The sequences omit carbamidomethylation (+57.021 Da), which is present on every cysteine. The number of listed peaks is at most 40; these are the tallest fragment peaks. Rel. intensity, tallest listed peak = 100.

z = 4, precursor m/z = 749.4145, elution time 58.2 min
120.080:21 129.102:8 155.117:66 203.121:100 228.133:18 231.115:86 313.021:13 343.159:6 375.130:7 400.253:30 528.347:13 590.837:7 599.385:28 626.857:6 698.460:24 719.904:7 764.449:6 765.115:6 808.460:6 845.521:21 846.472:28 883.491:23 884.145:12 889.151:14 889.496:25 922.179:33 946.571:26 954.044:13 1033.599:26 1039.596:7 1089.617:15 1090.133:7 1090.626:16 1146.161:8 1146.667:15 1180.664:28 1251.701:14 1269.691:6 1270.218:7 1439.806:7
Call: VMVQDMLTGIEKLVSVAFSTFVAKPVGK (99%)
Chemical formula: C137H228N32O38S2 | Precursor mass error: -1.5 ppm | Intensity explained: 73% | From protein: Acetyl-coenzyme A thioesterase (ACOT12, Q8WYK0) | Residues: 91-118 | Measured neutral mass: 2993.629 Da
Peak assignments:
120.080  imm(F)
129.102  y1-H2O
203.121  a2
228.133  internal-VQ
231.115  b2
343.159  internal-VQD
375.130  internal-QDM
400.253  y4
528.347  y5
590.837  y11++
599.385  y6
698.460  y7
764.449  y22+++
845.521  y8
846.472  y24+++
889.151  y25+++
922.179  y26+++
946.571  y9
954.044  y18++
1033.599  y10
1089.617  y21++
1146.161  y22++
1146.667  y22++ isotope
1180.664  y11
1251.701  y12

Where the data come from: Taxonomy: Homo sapiens. The peptides come from proteins digested with trypsin. MS2 fragmentation method: HCD.